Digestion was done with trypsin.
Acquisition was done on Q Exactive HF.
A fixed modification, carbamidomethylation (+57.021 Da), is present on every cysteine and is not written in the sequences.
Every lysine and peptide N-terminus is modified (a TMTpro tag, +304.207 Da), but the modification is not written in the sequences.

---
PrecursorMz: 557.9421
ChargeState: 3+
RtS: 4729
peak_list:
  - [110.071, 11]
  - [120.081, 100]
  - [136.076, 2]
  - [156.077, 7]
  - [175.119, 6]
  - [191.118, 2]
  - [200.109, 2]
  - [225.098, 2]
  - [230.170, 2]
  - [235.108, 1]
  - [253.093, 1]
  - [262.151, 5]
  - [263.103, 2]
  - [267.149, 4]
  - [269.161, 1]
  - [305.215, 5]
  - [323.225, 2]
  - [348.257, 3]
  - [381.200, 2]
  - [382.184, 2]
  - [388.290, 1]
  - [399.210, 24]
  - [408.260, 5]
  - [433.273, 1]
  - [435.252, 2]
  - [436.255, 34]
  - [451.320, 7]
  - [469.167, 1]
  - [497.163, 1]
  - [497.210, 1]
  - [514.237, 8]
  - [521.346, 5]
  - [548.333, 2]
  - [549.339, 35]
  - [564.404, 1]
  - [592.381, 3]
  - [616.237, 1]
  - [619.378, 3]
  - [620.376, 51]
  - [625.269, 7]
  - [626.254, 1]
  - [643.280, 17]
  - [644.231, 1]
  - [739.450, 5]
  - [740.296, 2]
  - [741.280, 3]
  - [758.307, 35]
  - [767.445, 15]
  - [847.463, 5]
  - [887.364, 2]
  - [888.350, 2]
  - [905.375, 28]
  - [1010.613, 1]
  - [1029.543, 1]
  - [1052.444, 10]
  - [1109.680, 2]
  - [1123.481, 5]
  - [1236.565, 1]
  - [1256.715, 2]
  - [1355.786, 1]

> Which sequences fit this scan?
MIAFFDEDHSR (high, 99%)

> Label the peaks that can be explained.
imm. H 110.07 | imm. F 120.08 | y1 175.12 | y3²⁺ 200.11 | HS internal 225.10 | FD-CO internal 235.11 | DH internal 253.09 | y2 262.15 | FD internal 263.10 | tag ion 305.22 | y3-H2O 381.20 | y3-NH3 382.18 | y3 399.21 | a1 408.26 | b1 436.26 | EDHS internal 469.17 | DEDH internal 497.16 | y4-NH3 497.21 | y4 514.24 | a2 521.35 | b2 549.34 | a3 592.38 | b3 620.38 | y5-H2O 625.27 | y5-NH3 626.25 | y5 643.28 | a4 739.45 | y6-H2O 740.30 | y6-NH3 741.28 | y6 758.31 | b4 767.45 | y7-H2O 887.36 | y7-NH3 888.35 | y7 905.38 | b6 1029.54 | y8 1052.44 | y9 1123.48 | y10 1236.57

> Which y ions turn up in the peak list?
y1, y2, y3, y4, y5, y6, y7, y8, y9 and y10.